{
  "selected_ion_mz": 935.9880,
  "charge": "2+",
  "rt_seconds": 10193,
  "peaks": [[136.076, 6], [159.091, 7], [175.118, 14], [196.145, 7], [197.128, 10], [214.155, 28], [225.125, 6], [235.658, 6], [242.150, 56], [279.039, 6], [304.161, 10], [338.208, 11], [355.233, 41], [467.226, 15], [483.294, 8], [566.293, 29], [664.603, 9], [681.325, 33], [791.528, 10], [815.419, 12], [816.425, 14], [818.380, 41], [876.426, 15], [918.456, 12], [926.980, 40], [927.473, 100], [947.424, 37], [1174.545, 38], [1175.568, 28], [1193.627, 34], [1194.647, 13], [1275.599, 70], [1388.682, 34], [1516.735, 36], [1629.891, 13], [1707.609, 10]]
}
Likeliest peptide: QLLQLTNLEHDVYER (confidence 99%)
Elemental formula: C82H131N23O27
Mass error: +1.6 ppm
Backbone bonds with an ion: 12 of 14
Protein's organism: Homo sapiens
Fragment ions: 136.076 (imm Y) | 175.118 (y1) | 214.155 (a2) | 225.125 (b2-NH3) | 242.150 (b2) | 304.161 (y2) | 338.208 (b3-NH3) | 355.233 (b3) | 467.226 (y3) | 483.294 (b4) | 566.293 (y4) | 681.325 (y5) | 815.419 (y13++) | 818.380 (y6) | 926.980 (precursor-H2O++) | 927.473 (precursor-NH3++) | 947.424 (y7) | 1174.545 (y9) | 1275.599 (y10) | 1388.682 (y11) | 1516.735 (y12)

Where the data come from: In terms of species, the sample is from Homo sapiens. Conditions of this sample: material: peripheral blood mononuclear cell nuclear extract; treatment: none (nuclear proteome); extract: nuclear extract, FASP digest; method: label-free, SAX fractionation; fraction: SAX pH 5. Note that fragmentation was by HCD.